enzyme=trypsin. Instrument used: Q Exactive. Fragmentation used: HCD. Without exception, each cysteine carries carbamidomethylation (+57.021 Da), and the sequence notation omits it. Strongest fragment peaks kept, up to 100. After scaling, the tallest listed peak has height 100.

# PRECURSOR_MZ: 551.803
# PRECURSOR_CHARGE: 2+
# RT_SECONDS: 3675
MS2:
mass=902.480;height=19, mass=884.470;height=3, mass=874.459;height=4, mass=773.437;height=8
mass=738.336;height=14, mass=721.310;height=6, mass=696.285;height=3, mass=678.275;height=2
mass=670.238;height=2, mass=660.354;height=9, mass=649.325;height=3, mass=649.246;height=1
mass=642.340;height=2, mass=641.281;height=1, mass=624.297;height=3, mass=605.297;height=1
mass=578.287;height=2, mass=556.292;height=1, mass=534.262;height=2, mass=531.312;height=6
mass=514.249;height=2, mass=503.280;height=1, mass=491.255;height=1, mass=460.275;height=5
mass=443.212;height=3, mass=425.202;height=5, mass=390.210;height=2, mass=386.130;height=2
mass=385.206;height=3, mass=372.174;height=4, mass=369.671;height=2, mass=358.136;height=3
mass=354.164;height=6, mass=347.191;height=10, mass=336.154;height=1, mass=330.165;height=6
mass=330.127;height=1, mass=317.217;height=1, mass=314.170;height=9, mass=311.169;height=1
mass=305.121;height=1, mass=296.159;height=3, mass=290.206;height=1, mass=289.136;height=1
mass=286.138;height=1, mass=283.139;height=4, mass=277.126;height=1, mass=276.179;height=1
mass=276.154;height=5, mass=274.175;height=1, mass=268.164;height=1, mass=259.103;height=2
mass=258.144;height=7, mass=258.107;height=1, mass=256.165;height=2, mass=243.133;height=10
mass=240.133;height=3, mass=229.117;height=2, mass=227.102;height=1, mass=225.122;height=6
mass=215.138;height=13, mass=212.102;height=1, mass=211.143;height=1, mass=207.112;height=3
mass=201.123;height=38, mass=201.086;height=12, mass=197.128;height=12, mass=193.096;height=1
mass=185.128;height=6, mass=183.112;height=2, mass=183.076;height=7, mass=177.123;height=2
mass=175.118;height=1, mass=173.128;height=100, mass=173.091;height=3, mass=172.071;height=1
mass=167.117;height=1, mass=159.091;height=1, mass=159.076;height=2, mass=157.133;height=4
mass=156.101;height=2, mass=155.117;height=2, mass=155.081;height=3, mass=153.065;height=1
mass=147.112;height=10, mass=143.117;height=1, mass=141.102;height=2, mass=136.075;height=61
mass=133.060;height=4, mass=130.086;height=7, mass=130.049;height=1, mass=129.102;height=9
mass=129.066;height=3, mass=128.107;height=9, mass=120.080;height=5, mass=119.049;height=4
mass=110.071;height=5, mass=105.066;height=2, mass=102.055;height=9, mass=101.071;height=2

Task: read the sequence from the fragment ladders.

With a charge of 2+, the precursor at m/z 551.803 amounts to 1101.591 Da as a neutral molecule.

y series, read from the C-terminus, starting from water plus a proton (19.018):
y1 147.112: +128.094 = K
y2 276.154: +129.042 = E
y3 347.191: +71.037 = A
y4 460.275: +113.084 = L/I
y5 531.312: +71.037 = A
y6 660.354: +129.042 = E
y7 773.437: +113.083 = L/I
y8 902.480: +129.043 = E
Interval from the last y ion to the full peptide (MH+): 200.12 = maybe L/I + S, or T + V; order not shown

b ladder, read from the N-terminal end, beginning with a proton (1.007):
b2 201.123: +200.116 = maybe L/I + S, or T + V; order not shown
b3 330.165: +129.042 = E

That gives [gap 200.116]ELEALAEK; these steps do not settle the rest. L is written for L/I.

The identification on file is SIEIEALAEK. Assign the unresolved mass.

200.116: SI, 200.116 by calculation
Total: 1101.592 Da calculated, 1101.591 Da from the precursor.

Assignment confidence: 0.99
Assignments: 102.06 immonium E; 129.10 y1-H2O; 130.09 y1-NH3; 147.11 y1; 157.13 internal-AL-CO; 173.09 internal-EA-CO; 173.13 a2; 183.08 internal-EA-H2O; 183.11 b2-H2O; 185.13 internal-AL; 201.09 internal-EA; 201.12 b2; 215.14 internal-IE-CO; 225.12 internal-IE-H2O; 243.13 internal-IE; 256.17 internal-ALA; 258.14 y2-H2O; 276.15 y2; 296.16 internal-IEA-H2O; 314.17 internal-IEA; 330.17 b3; 347.19 y3; 354.16 internal-EIE-H2O; 372.17 internal-EIE; 385.21 internal-EALA; 443.21 internal-EIEA; 460.28 y4; 531.31 y5; 642.34 y6-H2O; 660.35 y6; 773.44 y7; 884.47 y8-H2O; 902.48 y8